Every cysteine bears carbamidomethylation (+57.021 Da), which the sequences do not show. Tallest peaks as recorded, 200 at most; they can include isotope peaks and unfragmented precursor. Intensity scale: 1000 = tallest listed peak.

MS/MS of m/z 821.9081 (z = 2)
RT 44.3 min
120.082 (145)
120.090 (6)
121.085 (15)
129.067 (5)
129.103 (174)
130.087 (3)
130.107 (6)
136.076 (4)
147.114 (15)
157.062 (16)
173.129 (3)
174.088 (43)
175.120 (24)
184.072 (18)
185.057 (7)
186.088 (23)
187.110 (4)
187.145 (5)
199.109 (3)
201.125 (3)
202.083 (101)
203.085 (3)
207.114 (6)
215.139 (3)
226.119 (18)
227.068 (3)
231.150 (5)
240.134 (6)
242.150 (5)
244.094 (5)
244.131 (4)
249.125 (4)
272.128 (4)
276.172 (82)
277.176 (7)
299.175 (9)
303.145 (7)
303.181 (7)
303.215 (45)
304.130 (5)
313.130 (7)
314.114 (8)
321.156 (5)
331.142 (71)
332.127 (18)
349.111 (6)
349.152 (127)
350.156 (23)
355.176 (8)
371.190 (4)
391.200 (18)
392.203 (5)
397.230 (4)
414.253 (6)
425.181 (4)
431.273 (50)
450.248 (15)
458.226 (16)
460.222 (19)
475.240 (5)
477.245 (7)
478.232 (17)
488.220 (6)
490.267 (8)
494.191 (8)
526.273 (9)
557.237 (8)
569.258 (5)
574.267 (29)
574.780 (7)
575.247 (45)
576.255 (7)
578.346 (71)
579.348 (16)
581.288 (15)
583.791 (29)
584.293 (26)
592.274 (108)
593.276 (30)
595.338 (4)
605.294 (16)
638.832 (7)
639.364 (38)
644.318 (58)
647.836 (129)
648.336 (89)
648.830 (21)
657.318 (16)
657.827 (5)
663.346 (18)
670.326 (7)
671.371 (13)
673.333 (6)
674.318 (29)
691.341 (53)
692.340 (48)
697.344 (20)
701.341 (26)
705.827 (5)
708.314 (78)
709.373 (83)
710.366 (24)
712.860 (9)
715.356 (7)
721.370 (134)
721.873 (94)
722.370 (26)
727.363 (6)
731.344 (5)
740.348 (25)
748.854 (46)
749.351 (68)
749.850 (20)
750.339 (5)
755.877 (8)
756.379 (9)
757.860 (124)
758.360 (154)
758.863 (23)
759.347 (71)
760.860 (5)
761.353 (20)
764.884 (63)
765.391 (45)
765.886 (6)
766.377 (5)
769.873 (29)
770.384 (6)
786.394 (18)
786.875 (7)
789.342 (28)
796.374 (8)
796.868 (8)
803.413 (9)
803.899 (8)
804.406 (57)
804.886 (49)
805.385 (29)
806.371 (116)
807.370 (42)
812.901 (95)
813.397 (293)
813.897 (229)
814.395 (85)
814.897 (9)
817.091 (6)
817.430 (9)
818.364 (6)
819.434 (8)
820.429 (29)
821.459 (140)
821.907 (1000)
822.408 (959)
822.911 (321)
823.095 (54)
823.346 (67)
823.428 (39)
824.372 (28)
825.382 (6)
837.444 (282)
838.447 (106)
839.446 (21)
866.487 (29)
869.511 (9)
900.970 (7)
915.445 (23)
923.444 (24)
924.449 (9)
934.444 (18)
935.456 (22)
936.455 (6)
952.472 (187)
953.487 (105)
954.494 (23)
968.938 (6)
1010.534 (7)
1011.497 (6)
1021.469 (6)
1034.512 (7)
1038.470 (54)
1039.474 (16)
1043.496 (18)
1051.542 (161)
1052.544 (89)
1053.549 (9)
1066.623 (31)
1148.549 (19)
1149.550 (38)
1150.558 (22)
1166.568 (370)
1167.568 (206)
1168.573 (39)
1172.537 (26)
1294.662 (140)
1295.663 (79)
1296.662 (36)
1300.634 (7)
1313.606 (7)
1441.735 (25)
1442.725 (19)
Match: NSFKDVDQMFQRK (high, 99%)
Modifications: none; Theoretical neutral mass: 1641.7933 Da; Mass error: +5.1 ppm; Intensity explained: 77%; Observed mass: 1641.802 Da
Peak assignments: 147.114 (y1 +K) | 303.215 (y2 +R) | 431.273 (y3 +Q) | 578.346 (y4 +F) | 837.444 (y6 +QM) | 952.472 (y7 +D) | 1051.542 (y8 +V) | 526.273 (y8²⁺) | 1166.568 (y9 +D) | 583.791 (y9²⁺) | 1294.662 (y10 +K) | 647.836 (y10²⁺) | 1441.735 (y11 +F) | 721.370 (y11²⁺) | 764.884 (y12²⁺ +S) | 202.083 (b2 +NS) | 349.152 (b3 +F) | 477.245 (b4 +K) | 592.274 (b5 +D) | 691.341 (b6 +V) | 806.371 (b7 +D) | 748.854 (b12²⁺) | 129.103 (y1-H2O) | 130.087 (y1-NH3) | 1034.512 (y8-NH3) | 1148.549 (y9-H2O) | 1149.550 (y9-NH3) | 574.780 (y9-H2O²⁺) | 638.832 (y10-H2O²⁺) | 712.860 (y11-NH3²⁺) | 755.877 (y12-H2O²⁺) | 756.379 (y12-NH3²⁺) | 184.072 (b2-H2O) | 185.057 (b2-NH3) | 331.142 (b3-H2O) | 332.127 (b3-NH3) | 460.222 (b4-NH3) | 574.267 (b5-H2O) | 575.247 (b5-NH3) | 673.333 (b6-H2O) | 674.318 (b6-NH3) | 789.342 (b7-NH3) | 740.348 (b12-NH3²⁺) | 174.088 (a2) | 321.156 (a3) | 663.346 (a6) | 812.901 (precursor-H2O²⁺) | 813.397 (precursor-NH3²⁺) | 821.907 (precursor²⁺) | 244.094 (internal DQ) | 244.131 (internal KD) | 276.172 (internal FK) | 391.200 (internal FKD) | 458.226 (internal KDVD) | 478.232 (internal SFKD) | 490.267 (internal FKDV) | 120.082 (Imm-F) | 121.085 (Imm-F 13C) | 130.107 (y1-H2O 13C) | 203.085 (b2 13C) | 277.176 (internal FK 13C) | 350.156 (b3 13C) | 392.203 (internal FKD 13C) | 576.255 (b5-NH3 13C) | 579.348 (y4 13C) | 584.293 (y9²⁺ 13C) | 593.276 (b5 13C) | 648.336 (y10²⁺ 13C) | 692.340 (b6 13C) | 721.873 (y11²⁺ 13C) | 722.370 (y11²⁺ 13C2) | 749.351 (b12²⁺ 13C) | 749.850 (b12²⁺ 13C2) | 765.391 (y12²⁺ 13C) | 765.886 (y12²⁺ 13C2) | 807.370 (b7 13C) | 813.897 (precursor-NH3²⁺ 13C) | 814.395 (precursor-NH3²⁺ 13C2) | 814.897 (precursor-NH3²⁺ 13C3) | 822.408 (precursor²⁺ 13C) | 822.911 (precursor²⁺ 13C2) | 838.447 (y6 13C) | 839.446 (y6 13C2) | 1052.544 (y8 13C) | 1053.549 (y8 13C2) | 1150.558 (y9-NH3 13C) | 1167.568 (y9 13C) | 1168.573 (y9 13C2) | 1295.663 (y10 13C) | 1296.662 (y10 13C2)

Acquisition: Species sampled: Homo sapiens. Peptides were generated by digestion with trypsin. Dissociation method: HCD.